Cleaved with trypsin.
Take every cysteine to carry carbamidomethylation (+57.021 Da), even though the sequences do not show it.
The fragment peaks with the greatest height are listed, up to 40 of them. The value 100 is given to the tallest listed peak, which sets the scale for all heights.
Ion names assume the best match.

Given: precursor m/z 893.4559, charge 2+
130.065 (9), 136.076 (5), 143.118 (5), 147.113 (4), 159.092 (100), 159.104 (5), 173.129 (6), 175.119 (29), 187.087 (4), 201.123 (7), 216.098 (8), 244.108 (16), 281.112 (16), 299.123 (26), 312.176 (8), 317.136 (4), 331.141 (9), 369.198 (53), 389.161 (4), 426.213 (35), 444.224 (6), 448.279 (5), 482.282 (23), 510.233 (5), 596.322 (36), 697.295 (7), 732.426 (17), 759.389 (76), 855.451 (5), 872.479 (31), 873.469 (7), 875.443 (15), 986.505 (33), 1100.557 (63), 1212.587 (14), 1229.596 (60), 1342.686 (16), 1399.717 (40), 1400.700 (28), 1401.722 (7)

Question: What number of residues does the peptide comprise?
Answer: 15 residues long.

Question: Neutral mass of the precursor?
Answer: Mass (neutral) 1784.897 Da, computed as (m/z − 1.00728) × 2.

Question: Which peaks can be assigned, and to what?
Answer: y1 = 175.12, y2 = 312.18, y3 = 369.20, y4 = 482.28, y5 = 596.32, y6 = 759.39, y7 = 872.48, y8 = 986.51, y9 = 1100.56, y10 = 1229.60, y11 = 1342.69, y12 = 1399.72, b2 = 201.12, b4 = 444.22, y7-17 = 855.45, y10-17 = 1212.59, b4-18 = 426.21, b12-17 = 1400.70, a2 = 173.13, int WG = 244.11, int SWG = 331.14, Y immonium = 136.08, W immonium = 159.09, y7 13C = 873.47, b12-17 13C = 1401.72

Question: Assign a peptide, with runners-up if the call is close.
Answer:
  LSWGLENNIYNLGHR: near certain

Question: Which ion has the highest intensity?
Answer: The peak at m/z 159.092 is W immonium: the immonium ion of tryptophan.

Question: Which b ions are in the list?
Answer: b2 and b4.